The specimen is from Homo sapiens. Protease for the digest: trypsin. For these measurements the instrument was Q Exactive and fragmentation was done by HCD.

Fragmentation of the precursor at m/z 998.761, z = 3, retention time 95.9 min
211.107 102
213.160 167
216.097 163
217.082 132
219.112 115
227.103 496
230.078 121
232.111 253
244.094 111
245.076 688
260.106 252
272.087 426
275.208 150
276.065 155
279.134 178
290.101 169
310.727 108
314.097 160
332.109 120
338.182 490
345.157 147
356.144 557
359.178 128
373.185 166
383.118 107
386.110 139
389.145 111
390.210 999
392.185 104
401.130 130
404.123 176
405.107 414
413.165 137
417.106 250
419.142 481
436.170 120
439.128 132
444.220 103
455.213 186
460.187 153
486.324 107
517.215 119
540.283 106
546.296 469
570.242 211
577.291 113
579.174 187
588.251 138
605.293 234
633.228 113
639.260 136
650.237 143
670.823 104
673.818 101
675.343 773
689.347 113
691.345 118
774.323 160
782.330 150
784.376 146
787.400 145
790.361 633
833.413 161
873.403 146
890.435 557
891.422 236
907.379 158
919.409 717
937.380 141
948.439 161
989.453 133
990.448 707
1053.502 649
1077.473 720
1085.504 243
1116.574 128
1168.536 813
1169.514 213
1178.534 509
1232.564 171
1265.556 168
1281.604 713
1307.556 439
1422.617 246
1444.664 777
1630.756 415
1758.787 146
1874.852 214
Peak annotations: 275.208 [y2 +KK]; 833.413 [y6]; 890.435 [y7 +G]; 1053.502 [y8 +Y]; 1168.536 [y9 +D]; 1281.604 [y10 +L]; 1444.664 [y11 +Y]; 1630.756 [y12 +W]; 1758.787 [y13 +Q]; 290.101 [b3 +SSD]; 419.142 [b4 +E]; 579.174 [b5 +C[Carbamidomethyl]]; 873.403 [y7-NH3]; 272.087 [b3-H2O]; 401.130 [b4-H2O]; 314.097 [int. SDE-H2O]; 332.109 [int. SDE]; 345.157 [int. ALC[Carbamidomethyl]]; 392.185 [int. YLD]; 404.123 [int. C[Carbamidomethyl]DQ]; 405.107 [int. DEC[Carbamidomethyl]]; 460.187 [int. ALC[Carbamidomethyl]D]
Best match: SSDEC[Carbamidomethyl]VVALC[Carbamidomethyl]DQWYLDYGEENWKK
Confidence: 90%
Lower-ranked matches: none
Modified residues: carbamidomethylation on C5 and carbamidomethylation on C10; Molecular formula: C131H188N32O45S2; Share of listed intensity explained: 31%; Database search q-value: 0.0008; From protein: Leucine--tRNA ligase, cytoplasmic (LARS1, Q9P2J5); Location: 518-541; Neutral mass: 2993.261 Da